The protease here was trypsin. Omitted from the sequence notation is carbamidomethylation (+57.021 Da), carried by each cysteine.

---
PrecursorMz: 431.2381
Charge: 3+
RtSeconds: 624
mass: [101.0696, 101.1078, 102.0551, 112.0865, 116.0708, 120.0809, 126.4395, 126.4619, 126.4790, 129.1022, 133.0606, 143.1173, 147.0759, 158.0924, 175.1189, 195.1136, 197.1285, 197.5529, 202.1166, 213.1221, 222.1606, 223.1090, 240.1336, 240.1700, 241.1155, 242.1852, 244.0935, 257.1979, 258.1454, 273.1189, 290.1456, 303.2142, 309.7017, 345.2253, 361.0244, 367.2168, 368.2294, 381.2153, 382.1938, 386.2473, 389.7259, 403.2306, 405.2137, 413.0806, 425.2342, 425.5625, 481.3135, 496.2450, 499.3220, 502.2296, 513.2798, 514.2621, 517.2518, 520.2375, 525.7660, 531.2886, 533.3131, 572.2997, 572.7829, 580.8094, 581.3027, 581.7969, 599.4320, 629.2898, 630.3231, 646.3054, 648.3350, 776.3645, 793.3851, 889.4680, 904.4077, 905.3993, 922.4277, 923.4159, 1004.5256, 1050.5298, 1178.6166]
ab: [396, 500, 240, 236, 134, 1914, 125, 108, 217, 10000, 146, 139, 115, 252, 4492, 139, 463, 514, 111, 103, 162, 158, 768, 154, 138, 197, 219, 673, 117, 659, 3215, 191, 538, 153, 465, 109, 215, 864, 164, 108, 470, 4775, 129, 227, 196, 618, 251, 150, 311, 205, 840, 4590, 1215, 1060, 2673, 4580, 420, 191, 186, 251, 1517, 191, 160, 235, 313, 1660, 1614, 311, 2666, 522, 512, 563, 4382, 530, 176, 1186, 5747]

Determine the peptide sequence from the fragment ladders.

The precursor, m/z 431.2381 with charge state 3+, has neutral mass 1290.692 Da.

Stepping through the y ions from the C-terminus, beginning from water plus a proton (19.018):
y1 175.1189: +156.1011 = R
y2 290.1456: +115.0267 = D
y3 403.2306: +113.0850 = L/I
y4 531.2886: +128.0580 = Q
y5 646.3054: +115.0168 = D
y6 793.3851: +147.0797 = F
y7 922.4277: +129.0426 = E
y8 1050.5298: +128.1021 = K
y9 1178.6166: +128.0868 = K
Intact peptide (MH+) less the final y ion: 113.08 = L/I

b series, reading in from the N-terminus, initial value a proton (1.007):
b2 242.1852: +241.1779 = a gap that fits K + L/I (order open)
b4 499.3220: +257.1368 = a gap that fits E + K, or R + T (order open)
b(n) 889.4680: +390.1460 = a gap, left open
Gap between the last b ion and the whole peptide (MH+, less water): 384.22 = a gap, left open

The matching sequence is LKKEFDQIDR, which has a calculated mass of 1290.693 Da. Note that the steps do not separate L from I.

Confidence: confident, 99%
Annotated peaks: 101.0696 Imm-Q | 101.1078 Imm-K | 102.0551 Imm-E | 112.0865 Imm-R-NH3 | 120.0809 Imm-F | 158.0924 y1-NH3 | 175.1189 y1 | 202.1166 y3++ | 240.1336 internal KE-H2O | 242.1852 b2 | 244.0935 internal DQ | 257.1979 internal KK | 258.1454 internal KE | 273.1189 y2-NH3 | 290.1456 y2 | 381.2153 b6++ | 403.2306 y3 | 405.2137 internal KEF | 425.2342 prec-H2O+++ | 425.5625 prec-NH3+++ | 481.3135 b4-H2O | 499.3220 b4 | 513.2798 y4-H2O | 514.2621 y4-NH3 | 517.2518 y8-NH3++ | 520.2375 internal KEFD | 525.7660 y8++ | 531.2886 y4 | 580.8094 y9-H2O++ | 581.3027 y9-NH3++ | 629.2898 y5-NH3 | 646.3054 y5 | 776.3645 y6-NH3 | 793.3851 y6 | 889.4680 b7 | 904.4077 y7-H2O | 905.3993 y7-NH3 | 922.4277 y7 | 1050.5298 y8 | 1178.6166 y9